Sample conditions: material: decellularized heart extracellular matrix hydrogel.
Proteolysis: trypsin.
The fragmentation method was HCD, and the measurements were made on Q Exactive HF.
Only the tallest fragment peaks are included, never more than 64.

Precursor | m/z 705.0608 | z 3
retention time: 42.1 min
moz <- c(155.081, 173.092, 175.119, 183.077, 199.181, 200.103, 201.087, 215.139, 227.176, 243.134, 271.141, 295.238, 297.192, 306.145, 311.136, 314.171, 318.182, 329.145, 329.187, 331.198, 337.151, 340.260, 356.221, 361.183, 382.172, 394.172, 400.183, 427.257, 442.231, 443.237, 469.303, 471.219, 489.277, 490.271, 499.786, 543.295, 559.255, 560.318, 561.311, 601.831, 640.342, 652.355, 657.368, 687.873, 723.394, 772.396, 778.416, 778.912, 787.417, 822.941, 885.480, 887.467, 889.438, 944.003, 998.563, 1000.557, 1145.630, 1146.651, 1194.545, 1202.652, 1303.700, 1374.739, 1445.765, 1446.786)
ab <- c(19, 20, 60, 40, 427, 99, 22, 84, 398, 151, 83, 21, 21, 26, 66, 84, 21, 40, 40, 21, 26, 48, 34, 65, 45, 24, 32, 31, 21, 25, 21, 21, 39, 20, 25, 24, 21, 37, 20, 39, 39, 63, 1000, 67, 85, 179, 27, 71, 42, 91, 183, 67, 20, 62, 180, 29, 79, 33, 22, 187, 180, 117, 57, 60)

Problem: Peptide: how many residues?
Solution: A total of 20 residues.

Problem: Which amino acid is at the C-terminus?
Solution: That is arginine (R).

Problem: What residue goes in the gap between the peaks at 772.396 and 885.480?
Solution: The residue matching the gap of 113.084 is leucine or isoleucine (L/I), residue mass 113.084.

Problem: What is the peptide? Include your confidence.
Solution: LLLEAQAATGFLLDPAKGER (confidence 99%)

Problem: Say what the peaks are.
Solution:
mz,ion
155.081,internal AT-H2O
173.092,internal AT
175.119,y1+
183.077,internal EA-H2O
199.181,a2+
200.103,internal AQ
201.087,internal EA
215.139,internal LE-CO
227.176,b2+
243.134,internal LE
271.141,internal AQA
297.192,internal PAK
306.145,internal TGF
311.136,internal EAQ-H2O
314.171,internal LEA
318.182,internal GFL
329.145,internal EAQ
329.187,y6++
340.260,b3+
356.221,internal LLE
361.183,y3+
400.183,internal EAQA
427.257,internal LLEA
442.231,internal LEAQ
469.303,b4+
489.277,y4+
499.786,y9++
560.318,y5+
601.831,y11++
640.342,y6-NH3+
652.355,y12++
657.368,y6+
687.873,y13++
723.394,y14++
772.396,y7+
778.416,y15-H2O++
778.912,y15-NH3++
787.417,y15++
822.941,y16++
885.480,y8+
887.467,y17++
944.003,y18++
998.563,y9+
1145.630,y10+
1202.652,y11+
1303.700,y12+
1374.739,y13+
1445.765,y14+

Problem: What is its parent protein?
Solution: Plectin (A0A8D0NHE9), residues 4481 to 4500 (not unique: other genes encoding it, 28).